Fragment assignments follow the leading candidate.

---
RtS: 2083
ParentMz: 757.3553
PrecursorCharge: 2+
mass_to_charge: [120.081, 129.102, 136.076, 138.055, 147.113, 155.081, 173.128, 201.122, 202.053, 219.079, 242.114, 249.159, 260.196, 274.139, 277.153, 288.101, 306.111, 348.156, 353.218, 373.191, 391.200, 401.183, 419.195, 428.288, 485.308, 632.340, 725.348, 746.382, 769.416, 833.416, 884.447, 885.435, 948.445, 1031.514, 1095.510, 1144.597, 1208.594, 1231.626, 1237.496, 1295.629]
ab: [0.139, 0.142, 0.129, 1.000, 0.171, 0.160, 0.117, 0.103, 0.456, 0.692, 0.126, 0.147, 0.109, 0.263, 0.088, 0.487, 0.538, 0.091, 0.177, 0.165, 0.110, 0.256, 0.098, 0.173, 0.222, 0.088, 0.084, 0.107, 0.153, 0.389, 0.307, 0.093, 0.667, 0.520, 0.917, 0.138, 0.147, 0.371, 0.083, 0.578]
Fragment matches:
ion	m/z
y1 +K	147.11
y2 +L	260.20
y4 +PA	428.29
y5 +G	485.31
y6 +M[Oxidation]	632.34
y7 +N	746.38
y8 +S	833.42
y9 +D	948.45
y10 +F	1095.51
y11 +L	1208.59
y12 +S	1295.63
b2 +AM[Oxidation]	219.08
b3 +S	306.11
b4 +L	419.20
y1-H2O	129.10
y8-CH4SO	769.42
y9-CH4SO	884.45
y10-CH4SO	1031.51
y11-CH4SO	1144.60
y12-CH4SO	1231.63
b2-CH4SO	155.08
b3-CH4SO	242.11
b3-H2O	288.10
b4-H2O	401.18
a4	391.20
int. SL-CO	173.13
int. SL	201.12
int. M[Oxidation]SL	348.16
immonium F	120.08
Best candidate: AM[Oxidation]SLFDSNM[Oxidation]GPALK (99%)
Modifications: oxidation on M2 and oxidation on M9 | Formula: C64H104N16O22S2 | Precursor mass error: +0.5 ppm | Bonds covered: 11 of 13 | Protein: Vinculin (Vinc, A0A2B4SY67) | Position in protein: 267-280 | Order not fixed by the main ion series: A1-M2, P11-A12

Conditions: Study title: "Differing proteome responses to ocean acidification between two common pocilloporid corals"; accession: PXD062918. Sample from Stylophora pistillata. Conditions of this sample: material: whole body tissue; treatment: seawater pCO2 ~940 ppm; time: 62 days; medium: seawater at 28 C; method: Q Exactive HF, label-free. The protease used was trypsin. Fragmentation | HCD.